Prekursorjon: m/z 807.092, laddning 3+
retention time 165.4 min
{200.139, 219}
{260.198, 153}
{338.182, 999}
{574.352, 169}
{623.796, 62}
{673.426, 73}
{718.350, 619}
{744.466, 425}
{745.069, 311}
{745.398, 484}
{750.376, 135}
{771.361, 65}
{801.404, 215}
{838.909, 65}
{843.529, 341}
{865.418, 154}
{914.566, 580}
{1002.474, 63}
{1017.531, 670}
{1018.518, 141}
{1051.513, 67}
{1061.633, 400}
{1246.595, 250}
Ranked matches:
* ADAKGNVDLAC(cam)DKFAVAVGSGILK, strong, 90%
Monoisotopic mass: 2418.2577 Da; Protein's organism: Pseudomonas putida
Fragment ions: 260.198: y2, 574.352: y6, 673.426: y7, 744.466: y8, 843.529: y9, 914.566: y10, 1061.633: y11, 1017.531: y20^2+, 745.069: y22^3+, 771.361: b8, 865.418: b17-NH3^2+, 801.404: precursor-NH3^3+, 200.139: AK internal, 745.398: y22^3+ M+1

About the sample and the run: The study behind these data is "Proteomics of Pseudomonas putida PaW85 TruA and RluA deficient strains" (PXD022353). The biological material was derived from Pseudomonas putida KT2440. Digestion of the proteins employed trypsin. MS/MS acquired on LTQ Orbitrap XL.